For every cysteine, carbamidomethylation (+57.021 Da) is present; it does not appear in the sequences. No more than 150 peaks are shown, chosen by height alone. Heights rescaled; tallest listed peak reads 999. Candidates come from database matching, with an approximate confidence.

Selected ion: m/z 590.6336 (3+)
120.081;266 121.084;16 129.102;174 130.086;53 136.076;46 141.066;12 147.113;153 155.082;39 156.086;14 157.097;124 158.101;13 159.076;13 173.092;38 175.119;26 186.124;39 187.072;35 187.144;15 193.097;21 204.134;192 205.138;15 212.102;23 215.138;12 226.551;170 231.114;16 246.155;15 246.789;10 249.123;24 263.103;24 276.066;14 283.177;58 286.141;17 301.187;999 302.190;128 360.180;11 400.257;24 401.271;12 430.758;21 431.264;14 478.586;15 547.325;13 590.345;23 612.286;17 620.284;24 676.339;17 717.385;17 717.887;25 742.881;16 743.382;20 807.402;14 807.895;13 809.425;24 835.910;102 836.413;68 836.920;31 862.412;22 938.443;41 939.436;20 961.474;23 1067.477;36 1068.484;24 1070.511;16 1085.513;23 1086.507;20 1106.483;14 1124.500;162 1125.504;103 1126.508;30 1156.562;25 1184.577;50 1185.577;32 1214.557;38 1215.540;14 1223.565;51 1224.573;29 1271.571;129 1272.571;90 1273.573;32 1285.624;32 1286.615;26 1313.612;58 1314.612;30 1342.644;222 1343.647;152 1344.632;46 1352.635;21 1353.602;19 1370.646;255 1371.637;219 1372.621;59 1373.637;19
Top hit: VGENYRIEFDFVPGK (prob. 99%)
Monoisotopic mass: 1768.8784 Da
Error: +0.3 ppm
Matched intensity: 64%
Bond coverage: 10 of 14
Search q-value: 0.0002
Protein: Dienelactone hydrolase domain-containing protein (FOMPIDRAFT_1030925, S8FM91)
Annotated peaks:
147.11: y1
204.13: y2
301.19: y3
400.26: y4
547.33: y5
809.43: y7
742.88: y12²⁺
807.40: y13²⁺
835.91: y14²⁺
157.10: b2
286.14: b3
360.18: b6²⁺
961.47: b8
1223.57: b10
612.29: b10²⁺
1370.65: b11
130.09: y1-NH3
186.12: y2-H2O
283.18: y3-H2O
1352.64: b11-H2O
1353.60: b11-NH3
129.10: a2
1342.64: a11
155.08: int(PG)
159.08: int(GE-CO)
187.07: int(GE)
263.10: int(FD)
120.08: imm. F
136.08: imm. Y
121.08: imm. F M+1
158.10: b2 M+1
205.14: y2 M+1
302.19: y3 M+1
743.38: y12²⁺ M+1
836.41: y14²⁺ M+1
836.92: y14²⁺ M+2
1224.57: b10 M+1
1343.65: a11 M+1

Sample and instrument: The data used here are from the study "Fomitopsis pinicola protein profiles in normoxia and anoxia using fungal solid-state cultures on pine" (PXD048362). Sample origin: Fomitopsis pinicola. enzyme=trypsin. The experiment used Orbitrap Exploris 480 as its mass spectrometer.